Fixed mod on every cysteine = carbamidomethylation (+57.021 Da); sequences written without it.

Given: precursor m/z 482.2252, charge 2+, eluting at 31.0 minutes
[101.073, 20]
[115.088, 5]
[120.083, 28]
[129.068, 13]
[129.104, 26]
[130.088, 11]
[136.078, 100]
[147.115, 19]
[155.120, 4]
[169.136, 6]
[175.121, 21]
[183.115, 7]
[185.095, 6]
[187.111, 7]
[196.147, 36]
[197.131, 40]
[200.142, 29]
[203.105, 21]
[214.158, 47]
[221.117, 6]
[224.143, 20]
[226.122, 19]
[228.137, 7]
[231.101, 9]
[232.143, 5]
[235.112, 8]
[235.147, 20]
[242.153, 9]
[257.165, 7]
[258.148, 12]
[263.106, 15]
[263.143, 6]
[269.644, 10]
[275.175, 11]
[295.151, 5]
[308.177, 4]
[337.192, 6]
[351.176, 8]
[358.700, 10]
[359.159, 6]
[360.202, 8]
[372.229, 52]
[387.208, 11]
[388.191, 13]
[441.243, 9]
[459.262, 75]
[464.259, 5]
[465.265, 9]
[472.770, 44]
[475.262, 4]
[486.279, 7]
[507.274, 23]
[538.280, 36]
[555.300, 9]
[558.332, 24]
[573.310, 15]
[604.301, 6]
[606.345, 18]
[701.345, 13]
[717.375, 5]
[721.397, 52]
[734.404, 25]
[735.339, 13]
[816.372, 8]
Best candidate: FDYPHER, 95%
Elemental formula: C44H58N12O13
Calculated monoisotopic mass: 962.4246 Da
Matched intensity: 22%
Residues whose order the peaks leave open: P4-E6
Peaks accounted for: 136.078 = Y immonium, 538.280 = y4, 120.083 = F immonium, 175.121 = y1, 263.106 = b2, 701.345 = y5, 269.644 = y4^2+, 351.176 = y5^2+, 235.112 = a2, 816.372 = y6
Apparently also in the isolation window: QIYVSPQK (2+), giving 147.115 = y1, 242.153 = b2, 275.175 = y2, 372.229 = y3, 459.262 = y4, 558.332 = y5, 721.397 = y6

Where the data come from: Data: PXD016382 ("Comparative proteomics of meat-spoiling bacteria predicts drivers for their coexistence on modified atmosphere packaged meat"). Conditions of this sample: material: bacterial cells; medium: meat simulation medium; time: exponential growth phase. The proteins were cleaved with trypsin. MS2 spectra: HCD, acquired on Q Exactive HF-X.